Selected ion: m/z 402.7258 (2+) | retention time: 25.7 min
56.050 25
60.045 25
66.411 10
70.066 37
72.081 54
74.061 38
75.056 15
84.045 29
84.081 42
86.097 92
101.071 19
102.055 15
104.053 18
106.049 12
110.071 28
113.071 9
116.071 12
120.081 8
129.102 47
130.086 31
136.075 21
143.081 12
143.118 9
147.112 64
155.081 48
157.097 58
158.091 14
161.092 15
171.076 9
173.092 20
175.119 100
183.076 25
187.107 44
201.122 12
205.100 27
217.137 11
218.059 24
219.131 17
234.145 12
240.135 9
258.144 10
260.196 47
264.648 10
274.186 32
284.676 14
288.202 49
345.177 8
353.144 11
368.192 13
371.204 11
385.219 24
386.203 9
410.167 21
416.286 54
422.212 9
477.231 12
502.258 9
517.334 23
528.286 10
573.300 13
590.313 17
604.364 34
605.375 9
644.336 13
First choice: EASTGVLK, high, 99%
Modified residues: none; Chemical formula: C34H61N9O13; Calculated monoisotopic mass: 803.4389 Da; Mass error: -2.3 ppm; Matched intensity: 42%; Bonds covered: 5 of 7; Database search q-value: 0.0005; Taxon: Mus musculus; Neutral mass: 803.437 Da; Order taken from the database: E1-A2, G5-V6
Assigned peaks:
- Imm-S, 60.045
- Imm-V, 72.081
- Imm-T, 74.061
- Imm-E-H2O, 84.045
- Imm-K-NH3, 84.081
- Imm-L/I, 86.097
- a(1), 102.055
- y(1)-H2O, 129.102
- y(1)-NH3, 130.086
- y(1), 147.112
- a(2), 173.092
- b(2)-H2O, 183.076
- int(TGV-H2O), 240.135
- int(TGV), 258.144
- y(2), 260.196
- int(STGV), 345.177
- y(4), 416.286
- y(5), 517.334
- y(6), 604.364

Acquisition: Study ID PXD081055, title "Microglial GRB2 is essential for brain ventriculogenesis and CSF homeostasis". Species of origin: Mus musculus. Experimental condition: material: whole brain; genotype: microglia-specific Grb2 knockout (Cx3cr1-Cre Grb2 fl/fl); health: hydrocephalus. Proteins were proteolysed with trypsin. The spectra come from Q Exactive Plus, and fragmentation was by HCD.